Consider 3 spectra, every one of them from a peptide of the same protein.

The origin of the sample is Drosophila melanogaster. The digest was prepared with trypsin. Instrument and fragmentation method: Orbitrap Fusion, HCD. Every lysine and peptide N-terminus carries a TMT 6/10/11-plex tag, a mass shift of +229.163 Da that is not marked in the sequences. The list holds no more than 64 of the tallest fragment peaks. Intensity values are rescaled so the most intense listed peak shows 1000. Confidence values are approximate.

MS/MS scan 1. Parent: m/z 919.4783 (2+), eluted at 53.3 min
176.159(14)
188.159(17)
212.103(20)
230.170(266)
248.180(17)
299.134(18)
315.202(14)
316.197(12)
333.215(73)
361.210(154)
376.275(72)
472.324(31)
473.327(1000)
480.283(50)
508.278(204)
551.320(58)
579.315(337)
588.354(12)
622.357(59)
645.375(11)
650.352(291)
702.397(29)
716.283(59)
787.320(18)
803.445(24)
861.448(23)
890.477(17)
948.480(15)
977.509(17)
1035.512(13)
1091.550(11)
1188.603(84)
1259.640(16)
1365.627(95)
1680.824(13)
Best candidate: MFAAPNSSTGGDPK, 99%
Fragment assignments: 212.10 (int(PN)), 230.17 (cleaved tag), 299.13 (int(PNS)), 333.22 (a1), 361.21 (b1), 376.28 (y1), 473.33 (y2), 480.28 (a2), 508.28 (b2), 551.32 (a3), 579.32 (b3), 588.35 (y3), 622.36 (a4), 645.38 (y4), 650.35 (b4), 702.40 (y5), 803.45 (y6), 861.45 (b6), 890.48 (y7), 948.48 (b7), 977.51 (y8), 1035.51 (b8), 1091.55 (y9), 1188.60 (y10), 1259.64 (y11), 1365.63 (b12)

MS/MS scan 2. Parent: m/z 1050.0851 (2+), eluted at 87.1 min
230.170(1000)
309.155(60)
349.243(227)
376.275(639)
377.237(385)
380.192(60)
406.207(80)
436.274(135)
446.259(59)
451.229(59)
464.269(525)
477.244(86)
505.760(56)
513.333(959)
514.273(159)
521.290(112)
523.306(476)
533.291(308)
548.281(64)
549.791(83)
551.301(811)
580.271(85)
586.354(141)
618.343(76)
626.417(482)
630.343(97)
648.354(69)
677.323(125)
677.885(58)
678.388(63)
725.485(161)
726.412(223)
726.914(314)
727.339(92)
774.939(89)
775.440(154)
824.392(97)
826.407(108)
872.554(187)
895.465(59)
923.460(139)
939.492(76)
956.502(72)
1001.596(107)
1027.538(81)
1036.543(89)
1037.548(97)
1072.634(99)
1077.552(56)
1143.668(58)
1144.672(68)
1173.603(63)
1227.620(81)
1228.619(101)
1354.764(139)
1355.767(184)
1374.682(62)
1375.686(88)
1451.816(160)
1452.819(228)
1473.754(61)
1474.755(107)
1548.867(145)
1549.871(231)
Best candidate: FSSPPPNAAEFVIHK, 99%
Fragment assignments: 230.17 (cleaved tag), 309.16 (int(PPN)), 349.24 (a1), 376.28 (y1), 377.24 (b1), 380.19 (int(PPNA)), 406.21 (int(PPPN)), 436.27 (a2), 446.26 (b2-H2O), 451.23 (int(PPNAA)), 464.27 (b2), 477.24 (int(PPPNA)), 513.33 (y2), 523.31 (a3), 533.29 (b3-H2O), 548.28 (int(PPPNAA)), 551.30 (b3), 580.27 (int(PPNAAE)), 626.42 (y3), 630.34 (b4-H2O), 648.35 (b4), 677.89 (y10(2+)), 678.39 (y10(2+) M+1), 725.49 (y4), 726.41 (y11(2+)), 726.91 (y11(2+) M+1), 774.94 (y12(2+)), 775.44 (y12(2+) M+1), 872.55 (y5), 956.50 (b7), 1001.60 (y6), 1027.54 (b8), 1072.63 (y7), 1143.67 (y8), 1144.67 (y8 M+1), 1227.62 (b10), 1228.62 (b10 M+1), 1354.76 (y10), 1355.77 (y10 M+1), 1374.68 (b11), 1375.69 (b11 M+1), 1451.82 (y11), 1452.82 (y11 M+1), 1473.75 (b12), 1474.76 (b12 M+1), 1548.87 (y12), 1549.87 (y12 M+1)

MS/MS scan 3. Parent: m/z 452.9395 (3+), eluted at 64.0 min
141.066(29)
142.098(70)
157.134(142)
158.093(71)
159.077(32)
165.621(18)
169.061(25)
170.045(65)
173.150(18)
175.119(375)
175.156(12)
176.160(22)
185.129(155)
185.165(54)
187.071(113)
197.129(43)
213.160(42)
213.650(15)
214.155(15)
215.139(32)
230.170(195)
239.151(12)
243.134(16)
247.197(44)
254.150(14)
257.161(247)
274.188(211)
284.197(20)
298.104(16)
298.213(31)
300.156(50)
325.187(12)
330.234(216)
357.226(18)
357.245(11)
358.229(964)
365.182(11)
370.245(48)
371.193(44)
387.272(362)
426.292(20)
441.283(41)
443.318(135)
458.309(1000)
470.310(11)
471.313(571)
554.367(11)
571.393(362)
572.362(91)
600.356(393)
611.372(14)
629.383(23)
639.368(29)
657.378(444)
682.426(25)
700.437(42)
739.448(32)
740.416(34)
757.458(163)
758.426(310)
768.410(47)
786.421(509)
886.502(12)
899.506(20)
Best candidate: QLEGEIAIVR, 99%
Fragment assignments: 157.13 (int(IA-CO)), 158.09 (y1-NH3), 159.08 (int(EG-CO)), 169.06 (int(EG-H2O)), 175.12 (y1), 185.13 (int(IA)), 185.17 (int(IV-CO)), 187.07 (int(EG)), 213.16 (int(IV)), 215.14 (int(LE-CO)), 230.17 (cleaved tag), 243.13 (int(LE)), 257.16 (y2-NH3), 274.19 (y2), 284.20 (int(AIV)), 298.21 (int(IAI)), 300.16 (int(LEG)), 330.23 (a1), 358.23 (b1), 370.25 (y3-NH3), 371.19 (int(GEIA)), 387.27 (y3), 441.28 (y4-NH3), 443.32 (a2), 458.31 (y4), 471.31 (b2), 554.37 (y5-NH3), 571.39 (y5), 572.36 (a3), 600.36 (b3), 629.38 (a4), 639.37 (b4-H2O), 657.38 (b4), 682.43 (y6-H2O), 700.44 (y6), 739.45 (y7-H2O), 757.46 (y7), 758.43 (a5), 768.41 (b5-H2O), 786.42 (b5), 886.50 (y8), 899.51 (b6)

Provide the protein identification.
2-oxoglutarate dehydrogenase, mitochondrial (Ogdh1, A8JNU6).

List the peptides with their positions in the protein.
FSSPPPNAAEFVIHK (612-626), QLEGEIAIVR (912-921), MFAAPNSSTGGDPK (1013-1026).

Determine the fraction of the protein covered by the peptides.
39 of 1105 residues; coverage 4%.